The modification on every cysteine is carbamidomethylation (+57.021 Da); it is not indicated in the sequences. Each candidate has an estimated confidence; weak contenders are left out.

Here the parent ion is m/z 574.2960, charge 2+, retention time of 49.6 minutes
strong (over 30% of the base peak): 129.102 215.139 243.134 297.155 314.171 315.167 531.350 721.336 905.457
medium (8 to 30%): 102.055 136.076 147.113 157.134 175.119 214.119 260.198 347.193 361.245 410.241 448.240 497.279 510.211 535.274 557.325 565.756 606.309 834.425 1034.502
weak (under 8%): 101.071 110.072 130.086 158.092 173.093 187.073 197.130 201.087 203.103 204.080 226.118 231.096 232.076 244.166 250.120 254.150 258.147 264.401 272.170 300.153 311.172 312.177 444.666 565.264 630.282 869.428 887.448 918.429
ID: LEALDASTAEK
ID confidence: moderate
Other candidates: LEAIDASTAEK (very low)
Measured neutral mass: 1146.577 Da
Peak identities (first sequence):
imm. E	102.055
y1-H2O	129.102
y1-NH3	130.086
y1	147.113
internal TA	173.093
internal DA	187.073
internal EA	201.087
a2	215.139
b2	243.134
y2-H2O	258.147
internal ALD	300.153
b3	314.171
y3	347.193
y4	448.240
y5	535.274
y6	606.309
y7	721.336
y8	834.425
y9-H2O	887.448
y9	905.457
y10	1034.502

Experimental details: The peptides result from digestion with trypsin. The measurements were made on Q Exactive.